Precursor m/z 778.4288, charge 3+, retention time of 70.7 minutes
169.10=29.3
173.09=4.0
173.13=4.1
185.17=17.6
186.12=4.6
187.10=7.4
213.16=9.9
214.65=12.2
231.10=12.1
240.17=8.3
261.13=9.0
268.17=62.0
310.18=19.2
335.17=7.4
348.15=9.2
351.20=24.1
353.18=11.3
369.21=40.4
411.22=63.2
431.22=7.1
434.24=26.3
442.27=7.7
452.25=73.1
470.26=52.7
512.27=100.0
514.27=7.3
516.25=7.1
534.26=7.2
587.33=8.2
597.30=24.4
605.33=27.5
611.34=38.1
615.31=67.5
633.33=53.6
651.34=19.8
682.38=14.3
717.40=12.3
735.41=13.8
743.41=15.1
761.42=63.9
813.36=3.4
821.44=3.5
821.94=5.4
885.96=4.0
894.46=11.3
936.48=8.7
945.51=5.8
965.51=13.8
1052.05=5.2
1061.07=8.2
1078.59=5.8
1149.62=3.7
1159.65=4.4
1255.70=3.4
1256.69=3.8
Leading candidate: IVNSAEVKETLALAEAAANKYK
Est. probability: 0.90
Mods: none | Elemental formula: C103H173N27O34 | Monoisotopic mass: 2332.2638 Da | Intensity explained: 10% | Taxon: Plasmodium falciparum | Observed mass: 2332.265 Da | Order taken from the database: I1-V2, N3-E9, T10-L11, E15-K20, Y21-K22
Assignments:
- 310.18: y2
- 894.46: y8
- 965.51: y9
- 1078.59: y10
- 1149.62: y11
- 682.38: y13++
- 1061.07: y20++
- 213.16: b2
- 1255.70: b12
- 1052.05: y20-H2O++
- 185.17: a2

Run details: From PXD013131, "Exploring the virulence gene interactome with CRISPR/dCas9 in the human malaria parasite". Sample organism: Plasmodium falciparum 3D7. Experimental condition: strain: 3D7. Enzyme: trypsin. The measurements used Q Exactive HF-X as the mass spectrometer and HCD for fragmentation.